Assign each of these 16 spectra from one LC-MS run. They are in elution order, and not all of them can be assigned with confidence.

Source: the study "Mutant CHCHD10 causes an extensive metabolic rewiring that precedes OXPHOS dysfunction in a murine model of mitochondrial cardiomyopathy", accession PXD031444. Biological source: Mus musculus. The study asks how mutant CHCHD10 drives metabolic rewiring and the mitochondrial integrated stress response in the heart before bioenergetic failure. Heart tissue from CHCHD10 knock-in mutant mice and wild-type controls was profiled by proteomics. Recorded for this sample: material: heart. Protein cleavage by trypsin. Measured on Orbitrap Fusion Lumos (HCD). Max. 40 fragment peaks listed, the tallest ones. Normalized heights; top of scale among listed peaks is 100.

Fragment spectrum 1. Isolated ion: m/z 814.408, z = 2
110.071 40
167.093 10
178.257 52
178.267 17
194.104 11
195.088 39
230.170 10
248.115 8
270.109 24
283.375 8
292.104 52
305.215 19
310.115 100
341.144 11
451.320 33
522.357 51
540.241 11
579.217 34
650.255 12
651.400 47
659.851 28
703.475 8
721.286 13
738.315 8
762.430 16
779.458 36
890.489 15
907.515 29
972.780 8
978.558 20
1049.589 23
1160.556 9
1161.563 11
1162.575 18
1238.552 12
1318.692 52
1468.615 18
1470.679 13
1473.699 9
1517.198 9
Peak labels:
- Imm-H, 110.071
- a2, 167.093
- b2, 195.088
- int GDP, 270.109
- b3-H2O, 292.104
- cleaved tag, 305.215
- b3, 310.115
- int PGDA, 341.144
- y1, 451.320
- y2, 522.357
- int PGDAAQ, 540.241
- b6, 579.217
- b7, 650.255
- y3, 651.400
- y10^2, 659.851
- b8, 721.286
- y4-NH3, 762.430
- y4, 779.458
- y5-NH3, 890.489
- y5, 907.515
- y6, 978.558
- y7, 1049.589
- y10, 1318.692
Ranked matches:
1. HGDPGDAAQQEAK[TMTpro] [99%]
Modified residues: a TMTpro tag on K13 | Protein: Programmed cell death protein 5 (Pdcd5, P56812) | Protein's organism: Mus musculus

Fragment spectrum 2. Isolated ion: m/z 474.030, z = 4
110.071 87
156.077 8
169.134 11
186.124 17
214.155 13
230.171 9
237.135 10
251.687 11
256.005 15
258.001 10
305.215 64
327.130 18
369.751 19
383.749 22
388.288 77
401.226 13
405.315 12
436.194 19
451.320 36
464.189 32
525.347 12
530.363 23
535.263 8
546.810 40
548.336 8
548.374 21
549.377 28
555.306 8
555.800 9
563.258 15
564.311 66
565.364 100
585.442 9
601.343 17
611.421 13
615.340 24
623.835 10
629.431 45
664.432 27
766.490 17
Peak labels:
- Imm-H, 110.071
- int VH, 237.135
- cleaved tag, 305.215
- int PND, 327.130
- b4^2, 383.749
- a1, 405.315
- y1, 451.320
- int HPND, 464.189
- b2, 530.363
- b7^2, 546.810
- y2-NH3, 548.336
- y7-H2O^2, 555.306
- y7-NH3^2, 555.800
- int PNDHV, 563.258
- y7^2, 564.311
- y2, 565.364
- b3-H2O, 611.421
- b8^2, 615.340
- y8-H2O^2, 623.835
- b3, 629.431
- y3, 664.432
- b4, 766.490
Ranked matches:
1. K[TMTpro]PVHPNDHVNK[TMTpro] [80%]
2. [TMTpro]-KPVHPNDHVNK[TMTpro] [15%]
Protein: Fumarate hydratase, mitochondrial (Fh, P97807) | Protein's organism: Mus musculus

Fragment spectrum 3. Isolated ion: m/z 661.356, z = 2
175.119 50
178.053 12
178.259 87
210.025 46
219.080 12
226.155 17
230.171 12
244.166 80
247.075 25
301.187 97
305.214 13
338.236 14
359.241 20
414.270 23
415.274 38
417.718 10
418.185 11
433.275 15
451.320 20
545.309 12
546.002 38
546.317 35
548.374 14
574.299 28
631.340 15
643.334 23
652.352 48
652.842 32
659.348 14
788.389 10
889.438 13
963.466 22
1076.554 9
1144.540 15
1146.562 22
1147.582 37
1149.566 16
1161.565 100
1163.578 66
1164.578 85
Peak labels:
- y1, 175.119
- cleaved tag, 305.214
- y3, 359.241
- b1, 433.275
- y5, 545.309
- parent-H2O^2, 652.352
- parent-NH3^2, 652.842
- y6, 659.348
- y7, 788.389
- y8, 889.438
- b6, 963.466
- b7, 1076.554
- b8, 1147.582
Ranked matches:
1. [TMTpro]-QTENGELAR [99%]
Modified residues: a TMTpro tag on the N-terminus | Protein: Myosin-6 (Myh6, Q02566) | Protein's organism: Mus musculus | Peptide ends: one end was not made by the enzyme

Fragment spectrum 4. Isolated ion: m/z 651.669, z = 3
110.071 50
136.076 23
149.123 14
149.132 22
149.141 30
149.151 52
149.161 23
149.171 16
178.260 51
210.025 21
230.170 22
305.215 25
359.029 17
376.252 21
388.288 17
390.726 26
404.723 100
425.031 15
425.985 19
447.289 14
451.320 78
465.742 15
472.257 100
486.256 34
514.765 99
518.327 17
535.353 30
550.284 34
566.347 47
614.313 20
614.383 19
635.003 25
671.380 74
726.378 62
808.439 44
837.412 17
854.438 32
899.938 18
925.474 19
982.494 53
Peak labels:
- Imm-H, 110.071
- Imm-Y, 136.076
- cleaved tag, 305.215
- b1, 376.252
- b5^2, 404.723
- b2, 447.289
- y1, 451.320
- b6^2, 486.256
- b7^2, 514.765
- b3, 518.327
- b8^2, 550.284
- y2, 566.347
- b9^2, 614.313
- b4, 671.380
- y3, 726.378
- b5, 808.439
- y4-NH3, 837.412
- y4, 854.438
- y5, 925.474
- y6, 982.494
Ranked matches:
1. [TMTpro]-AAAH[Oxidation]HYGAQC[Carbamidomethyl]DK[TMTpro] [90%]
Modified residues: a TMTpro tag on the N-terminus, oxidation on H4, carbamidomethylation on C10 and a TMTpro tag on K12 | Protein: NADH dehydrogenase [ubiquinone] 1 alpha subcomplex subunit 8 (Ndufa8, Q9DCJ5) | Protein's organism: Mus musculus

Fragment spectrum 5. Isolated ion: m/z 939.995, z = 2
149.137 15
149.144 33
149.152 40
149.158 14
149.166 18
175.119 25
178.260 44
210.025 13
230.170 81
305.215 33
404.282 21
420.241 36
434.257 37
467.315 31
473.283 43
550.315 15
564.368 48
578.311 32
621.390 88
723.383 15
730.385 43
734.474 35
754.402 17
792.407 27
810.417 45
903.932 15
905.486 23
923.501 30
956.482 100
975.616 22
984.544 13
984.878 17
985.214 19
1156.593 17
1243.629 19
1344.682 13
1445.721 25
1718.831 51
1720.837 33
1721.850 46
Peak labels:
- y1, 175.119
- cleaved tag, 305.215
- b1, 434.257
- y4, 473.283
- b4, 723.383
- y7, 730.385
- b5-H2O, 792.407
- b5, 810.417
- b6-H2O, 905.486
- b6, 923.501
- y9, 956.482
- y11, 1156.593
- y12, 1243.629
- y13, 1344.682
- y14, 1445.721
Ranked matches:
1. [TMTpro]-ETTSSIPEAGEGQIR [99%]
Modified residues: a TMTpro tag on the N-terminus | Protein: Iron-sulfur cluster assembly 2 homolog, mitochondrial (Isca2, Q9DCB8) | Protein's organism: Mus musculus | Peptide ends: one end was not made by the enzyme

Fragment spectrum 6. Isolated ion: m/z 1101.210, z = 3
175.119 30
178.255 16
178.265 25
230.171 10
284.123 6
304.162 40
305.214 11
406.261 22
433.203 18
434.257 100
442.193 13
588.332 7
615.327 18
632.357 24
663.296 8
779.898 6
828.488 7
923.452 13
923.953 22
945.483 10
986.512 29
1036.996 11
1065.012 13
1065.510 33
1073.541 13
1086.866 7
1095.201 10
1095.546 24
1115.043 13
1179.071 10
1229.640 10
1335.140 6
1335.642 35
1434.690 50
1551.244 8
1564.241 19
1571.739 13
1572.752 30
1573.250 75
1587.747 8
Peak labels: no ion series assigned
Ranked matches: no peptide assigned

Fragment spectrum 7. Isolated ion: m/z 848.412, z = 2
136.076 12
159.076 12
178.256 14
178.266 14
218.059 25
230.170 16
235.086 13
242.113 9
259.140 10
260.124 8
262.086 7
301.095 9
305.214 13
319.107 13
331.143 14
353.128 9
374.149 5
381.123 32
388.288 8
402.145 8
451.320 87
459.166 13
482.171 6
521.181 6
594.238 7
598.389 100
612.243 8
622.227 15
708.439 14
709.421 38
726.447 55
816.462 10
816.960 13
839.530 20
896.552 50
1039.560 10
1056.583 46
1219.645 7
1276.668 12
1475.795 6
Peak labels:
- Imm-Y, 136.076
- b2, 159.076
- int C[Carbamidomethyl]G, 218.059
- b3-H2O, 242.113
- b3, 260.124
- int TC[Carbamidomethyl], 262.086
- int GTC[Carbamidomethyl]-H2O, 301.095
- cleaved tag, 305.214
- int GTC[Carbamidomethyl], 319.107
- int C[Carbamidomethyl]GL, 331.143
- int C[Carbamidomethyl]GY, 381.123
- b4-H2O, 402.145
- y1, 451.320
- b5-H2O, 459.166
- int TC[Carbamidomethyl]GY, 482.171
- y2, 598.389
- b6-H2O, 622.227
- y3-H2O, 708.439
- y3-NH3, 709.421
- y3, 726.447
- y4, 839.530
- y5, 896.552
- y6-NH3, 1039.560
- y6, 1056.583
- y7, 1219.645
- y8, 1276.668
Ranked matches:
1. TGTC[Carbamidomethyl]GYC[Carbamidomethyl]GLQFK[TMTpro] [99%]
Modified residues: carbamidomethylation on C4, carbamidomethylation on C7 and a TMTpro tag on K12 | Protein: NADH dehydrogenase [ubiquinone] iron-sulfur protein 6, mitochondrial (Ndufs6, P52503) | Protein's organism: Mus musculus

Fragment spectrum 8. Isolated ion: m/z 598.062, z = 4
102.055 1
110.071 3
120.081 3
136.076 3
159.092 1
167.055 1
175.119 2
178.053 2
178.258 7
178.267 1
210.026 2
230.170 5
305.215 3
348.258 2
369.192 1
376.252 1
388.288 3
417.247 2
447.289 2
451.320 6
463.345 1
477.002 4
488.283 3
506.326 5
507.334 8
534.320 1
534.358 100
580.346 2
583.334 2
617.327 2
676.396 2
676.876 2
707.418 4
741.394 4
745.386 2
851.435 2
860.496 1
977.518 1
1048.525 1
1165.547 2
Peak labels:
- Imm-E, 102.055
- Imm-H, 110.071
- Imm-Y, 136.076
- Imm-W, 159.092
- y1, 175.119
- cleaved tag, 305.215
- a1, 348.258
- b1, 376.252
- y3, 417.247
- b2, 447.289
- y4, 488.283
- y5, 617.327
- b11^2, 676.876
- b12^2, 741.394
- y7, 745.386
- b14^2, 851.435
- b5, 860.496
- y11, 1165.547
Ranked matches:
1. [TMTpro]-AAWGK[Acetyl]IGGHGAEYGAEALER [85%]
2. other [15%]
Modified residues: a TMTpro tag on the N-terminus and acetylation on K5

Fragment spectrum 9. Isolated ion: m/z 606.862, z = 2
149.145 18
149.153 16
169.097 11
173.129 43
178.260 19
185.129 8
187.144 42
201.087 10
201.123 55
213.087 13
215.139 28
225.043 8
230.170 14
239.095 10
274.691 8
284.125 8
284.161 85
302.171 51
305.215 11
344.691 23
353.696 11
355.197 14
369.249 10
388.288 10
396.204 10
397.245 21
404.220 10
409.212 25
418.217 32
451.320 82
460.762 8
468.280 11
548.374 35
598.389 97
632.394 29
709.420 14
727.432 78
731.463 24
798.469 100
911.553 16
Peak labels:
- a2, 173.129
- int IA, 185.129
- int LT-CO, 187.144
- int AE, 201.087
- b2, 201.123
- int LT, 215.139
- b3-H2O, 284.161
- b3, 302.171
- cleaved tag, 305.215
- b4-H2O, 397.245
- y1, 451.320
- b5-H2O, 468.280
- y2, 598.389
- y3-H2O, 709.420
- y3, 727.432
- y4, 798.469
- y5, 911.553
Ranked matches:
1. SLTIAEFK[TMTpro] [99%]
Modified residues: a TMTpro tag on K8 | Protein: Tubulin-folding cofactor B (Tbcb, Q9D1E6) | Protein's organism: Mus musculus

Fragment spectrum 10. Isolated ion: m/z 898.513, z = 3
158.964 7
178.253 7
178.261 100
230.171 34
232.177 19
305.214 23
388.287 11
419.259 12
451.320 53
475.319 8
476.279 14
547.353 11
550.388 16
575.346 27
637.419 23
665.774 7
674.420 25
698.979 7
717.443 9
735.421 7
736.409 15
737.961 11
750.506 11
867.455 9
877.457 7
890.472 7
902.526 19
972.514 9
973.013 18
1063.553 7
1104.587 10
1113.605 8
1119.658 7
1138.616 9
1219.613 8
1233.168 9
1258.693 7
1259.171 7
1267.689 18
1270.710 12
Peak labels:
- cleaved tag, 305.214
- b1, 419.259
- y1, 451.320
- b2, 476.279
- a3, 547.353
- y2, 550.388
- b3, 575.346
- y3, 637.419
- b4, 674.420
- y7^2, 737.961
- y4, 750.506
- b6, 902.526
- b12^2, 972.514
- b12^2 13C, 973.013
- b8, 1104.587
- b9, 1219.613
Ranked matches:
1. [TMTpro]-NGVVLDSN[Deamidated]DK[TMTpro]YEISVK[TMTpro] [98%]
Modified residues: a TMTpro tag on the N-terminus, deamidation on N8, a TMTpro tag on K10 and a TMTpro tag on K16 | Protein: Titin (Ttn, A2ASS6) | Protein's organism: Mus musculus

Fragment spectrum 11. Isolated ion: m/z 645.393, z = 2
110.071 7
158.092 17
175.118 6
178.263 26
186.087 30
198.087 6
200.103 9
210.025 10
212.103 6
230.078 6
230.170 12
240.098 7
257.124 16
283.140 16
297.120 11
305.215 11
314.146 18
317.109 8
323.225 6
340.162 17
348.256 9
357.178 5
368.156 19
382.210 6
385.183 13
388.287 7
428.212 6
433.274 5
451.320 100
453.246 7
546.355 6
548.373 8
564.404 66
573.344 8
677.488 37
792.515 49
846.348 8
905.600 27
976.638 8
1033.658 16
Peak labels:
- a2, 158.092
- b2, 186.087
- int AAG, 200.103
- b3-NH3, 240.098
- b3, 257.124
- b4-NH3, 297.120
- cleaved tag, 305.215
- b4, 314.146
- int GALD, 357.178
- b5-NH3, 368.156
- b5, 385.183
- y1, 451.320
- y2, 564.404
- y3, 677.488
- y4, 792.515
- y5, 905.600
- y6, 976.638
- y7, 1033.658
Ranked matches:
1. NAAGALDLLK[TMTpro] [99%]
Modified residues: a TMTpro tag on K10 | Protein: Transcription elongation factor A protein 1 (Tcea1, P10711) | Protein's organism: Mus musculus

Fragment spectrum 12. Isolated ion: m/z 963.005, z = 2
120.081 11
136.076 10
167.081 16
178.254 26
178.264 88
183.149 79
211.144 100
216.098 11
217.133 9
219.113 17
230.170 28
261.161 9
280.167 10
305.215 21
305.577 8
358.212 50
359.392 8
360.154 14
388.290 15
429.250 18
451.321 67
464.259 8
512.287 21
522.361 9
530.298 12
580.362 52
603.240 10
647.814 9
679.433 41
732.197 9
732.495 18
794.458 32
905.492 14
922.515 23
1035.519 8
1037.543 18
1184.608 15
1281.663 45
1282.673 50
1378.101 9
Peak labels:
- Imm-F, 120.081
- a2, 183.149
- b2, 211.144
- int TN, 216.098
- int FA, 219.113
- int LF, 261.161
- cleaved tag, 305.215
- b3, 358.212
- int PFD, 360.154
- b4, 429.250
- y1, 451.321
- b5-H2O, 512.287
- b5, 530.298
- y2, 580.362
- int PFDQD, 603.240
- y3, 679.433
- y4, 794.458
- y5-NH3, 905.492
- y5, 922.515
- y6, 1037.543
- y7, 1184.608
- y8, 1281.663
- y8 13C, 1282.673
Ranked matches:
1. PLFATNPFDQDVEK[TMTpro] [99%]
Modified residues: a TMTpro tag on K14 | Protein: Signal transducing adapter molecule 1 (Stam, P70297) | Protein's organism: Mus musculus

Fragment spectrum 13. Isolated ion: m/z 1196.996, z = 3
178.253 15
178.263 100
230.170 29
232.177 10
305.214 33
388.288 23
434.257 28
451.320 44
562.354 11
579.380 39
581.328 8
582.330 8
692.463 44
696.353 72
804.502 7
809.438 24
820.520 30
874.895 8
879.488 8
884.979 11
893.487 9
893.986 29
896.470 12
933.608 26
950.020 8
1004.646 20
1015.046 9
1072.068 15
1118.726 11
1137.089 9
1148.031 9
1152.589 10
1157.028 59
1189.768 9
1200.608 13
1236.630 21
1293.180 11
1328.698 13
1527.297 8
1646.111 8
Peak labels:
- cleaved tag, 305.214
- b1, 434.257
- y1, 451.320
- y2-NH3, 562.354
- y2, 579.380
- b2, 581.328
- y3, 692.463
- b3, 696.353
- b4, 809.438
- y4, 820.520
- b10-H2O^2, 884.979
- b10^2, 893.986
- b5, 896.470
- y5, 933.608
- y6, 1004.646
- b12^2, 1015.046
- b14^2, 1137.089
- b7, 1152.589
- b16^2, 1236.630
- b17^2, 1293.180
- b18^2, 1328.698
Ranked matches:
1. [TMTpro]-EFDISQQN[Deamidated]SK[TMTpro]IEDEQALALQLQK[TMTpro] [25%]
2. [TMTpro]-EFDISQQNSK[TMTpro]IEDEQ[Deamidated]ALALQLQK[TMTpro] [20%]
3. [TMTpro]-EFDISQQNSK[TMTpro]IEDEQALALQLQK[TMTpro] via the M+1 peak [10%]
4. other [45%]

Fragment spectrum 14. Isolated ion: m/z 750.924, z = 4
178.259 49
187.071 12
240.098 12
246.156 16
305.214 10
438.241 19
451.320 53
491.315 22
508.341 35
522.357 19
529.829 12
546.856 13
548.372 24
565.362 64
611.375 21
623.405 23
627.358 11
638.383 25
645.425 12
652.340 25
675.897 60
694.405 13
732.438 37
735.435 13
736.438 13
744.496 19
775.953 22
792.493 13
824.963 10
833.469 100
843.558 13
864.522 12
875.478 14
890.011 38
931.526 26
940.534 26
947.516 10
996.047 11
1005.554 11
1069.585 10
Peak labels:
- int GE, 187.071
- cleaved tag, 305.214
- y1, 451.320
- y2-NH3, 491.315
- y2, 508.341
- b4^2, 546.856
- y3, 565.362
- b5^2, 611.375
- b6^2, 675.897
- y4, 694.405
- b7^2, 732.438
- b8^2, 775.953
- b9-NH3^2, 824.963
- b9^2, 833.469
- b10^2, 890.011
- b11-H2O^2, 931.526
- b11^2, 940.534
- b12-H2O^2, 996.047
Ranked matches:
1. [TMTpro]-K[TMTpro]NLQEEISDLTEQLGEGGK[TMTpro] [99%]
Modified residues: a TMTpro tag on the N-terminus, a TMTpro tag on K1 and a TMTpro tag on K19 | Protein: Myosin-6 (Myh6, Q02566) | Protein's organism: Mus musculus | Peptide ends: one end was not made by the enzyme

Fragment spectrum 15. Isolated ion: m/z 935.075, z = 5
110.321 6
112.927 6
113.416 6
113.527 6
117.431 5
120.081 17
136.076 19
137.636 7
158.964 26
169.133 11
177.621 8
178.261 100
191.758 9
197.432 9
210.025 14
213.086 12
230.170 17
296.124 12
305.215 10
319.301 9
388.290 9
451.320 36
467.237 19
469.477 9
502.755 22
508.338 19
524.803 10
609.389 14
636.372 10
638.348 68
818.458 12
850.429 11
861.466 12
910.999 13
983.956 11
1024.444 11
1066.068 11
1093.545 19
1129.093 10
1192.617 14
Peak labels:
- Imm-F, 120.081
- Imm-Y, 136.076
- cleaved tag, 305.215
- y1, 451.320
- y6^2, 636.372
- b3, 638.348
- b5, 850.429
- y10^2, 861.466
- y11^2, 910.999
- y13^2, 1066.068
- b8, 1093.545
- b9, 1192.617
Ranked matches:
1. [TMTpro]-AFDPDTAAVQPYQDQTYQPVYFVSESFSDAK[TMTpro]DK[TMTpro] via the M+1 peak [85%]
2. other [15%]
Modified residues: a TMTpro tag on the N-terminus, a TMTpro tag on K31 and a TMTpro tag on K33 | Protein: Tyrosine 3-monooxygenase (Th, P24529) | Protein's organism: Mus musculus

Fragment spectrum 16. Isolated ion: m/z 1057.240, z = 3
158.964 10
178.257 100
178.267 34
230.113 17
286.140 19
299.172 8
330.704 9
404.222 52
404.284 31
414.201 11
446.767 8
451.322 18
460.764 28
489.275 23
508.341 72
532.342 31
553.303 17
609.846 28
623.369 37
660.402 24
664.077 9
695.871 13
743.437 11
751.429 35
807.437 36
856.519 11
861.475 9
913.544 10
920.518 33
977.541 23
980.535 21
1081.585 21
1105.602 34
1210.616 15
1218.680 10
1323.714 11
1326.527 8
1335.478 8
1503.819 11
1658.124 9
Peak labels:
- int TQ, 230.113
- int IDG, 286.140
- int IGQ, 299.172
- b1, 404.284
- int GQID, 414.201
- y1, 451.322
- y2, 508.341
- b2, 532.342
- y3, 623.369
- b3, 660.402
- b4-CH4SO, 743.437
- y4, 751.429
- b4, 807.437
- b5-CH4SO, 856.519
- y5-H2O, 861.475
- b6-CH4SO, 913.544
- b5, 920.518
- b6, 977.541
- y6, 980.535
- y7, 1081.585
- b7, 1105.602
- y8, 1210.616
- b8, 1218.680
- y9, 1323.714
- b11, 1503.819
Ranked matches:
1. [TMTpro]-VQQM[Oxidation]IGQIDGLITQLETTQQDGK[TMTpro] via the M+1 peak [95%]
2. [TMTpro]-VQQM[Oxidation]IGQIDGLITQ[Deamidated]LETTQQDGK[TMTpro] [5%]
Modified residues: a TMTpro tag on the N-terminus, oxidation on M4 and a TMTpro tag on K23 | Protein: Mitochondrial proton/calcium exchanger protein (Letm1, Q9Z2I0) | Protein's organism: Mus musculus